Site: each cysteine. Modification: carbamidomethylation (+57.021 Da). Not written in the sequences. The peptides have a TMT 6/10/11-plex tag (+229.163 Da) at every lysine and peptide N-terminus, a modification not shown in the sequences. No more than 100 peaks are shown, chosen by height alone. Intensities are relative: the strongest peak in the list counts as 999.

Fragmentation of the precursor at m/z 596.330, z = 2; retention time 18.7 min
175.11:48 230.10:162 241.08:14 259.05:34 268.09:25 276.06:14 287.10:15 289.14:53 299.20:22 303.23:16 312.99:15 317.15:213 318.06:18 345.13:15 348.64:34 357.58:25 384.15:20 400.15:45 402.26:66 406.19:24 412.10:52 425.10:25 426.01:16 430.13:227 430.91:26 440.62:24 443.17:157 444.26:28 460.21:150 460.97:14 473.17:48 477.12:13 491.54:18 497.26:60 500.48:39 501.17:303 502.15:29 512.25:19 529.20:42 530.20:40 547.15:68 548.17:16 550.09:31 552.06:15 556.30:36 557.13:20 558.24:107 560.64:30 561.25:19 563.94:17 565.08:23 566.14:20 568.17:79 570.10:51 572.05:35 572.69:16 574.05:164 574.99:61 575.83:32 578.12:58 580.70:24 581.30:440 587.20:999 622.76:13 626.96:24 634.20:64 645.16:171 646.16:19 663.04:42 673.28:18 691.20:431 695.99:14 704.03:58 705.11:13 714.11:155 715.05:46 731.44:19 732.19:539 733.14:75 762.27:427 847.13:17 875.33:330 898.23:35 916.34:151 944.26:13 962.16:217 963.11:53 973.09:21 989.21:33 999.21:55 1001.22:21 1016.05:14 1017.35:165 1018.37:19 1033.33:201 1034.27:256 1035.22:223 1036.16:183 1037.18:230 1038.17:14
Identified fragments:
175.11	y_1 +R
460.21	y_4 +PST
547.15	y_5 +S
634.20	y_6 +S
691.20	y_7 +G
762.27	y_8 +A
875.33	y_9 +L
317.15	b_1 +S
430.13	b_2 +L
501.17	b_3 +A
558.24	b_4 +G
645.16	b_5 +S
732.19	b_6 +S
916.34	b_8 +PS
1017.35	b_9 +T
259.05	y_2-NH3
443.17	y_4-NH3
529.20	y_5-H2O
412.10	b_2-H2O
289.14	a_1
402.26	a_2
473.17	a_3
587.20	parent-H2O 2+
444.26	y_4-NH3 isotope
502.15	b_3 isotope
548.17	y_5 isotope
646.16	b_5 isotope
733.14	b_6 isotope
1018.37	b_9 isotope
Leading candidate: SLAGSSPSTR
Est. probability: 99%
Other candidates: none in contention
Mods: only the fixed ones | Formula: C46[13C]4H87N14[15N]O18 | Backbone bonds with an ion: 8 of 9 | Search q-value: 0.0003 | Protein: Rho GTPase-activating protein 33 (Arhgap33, Q80YF9) | Protein positions: 556-565 | Protein's organism: Mus musculus | Neutral mass: 1190.645 Da | Order taken from the database: P7-S8

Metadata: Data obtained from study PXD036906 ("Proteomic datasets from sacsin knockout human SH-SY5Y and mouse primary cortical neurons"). This sample is of Mus musculus origin. For digestion, trypsin was used. Fragmentation mode: CID. Low-resolution MS/MS; allow 0.5 m/z on fragment masses.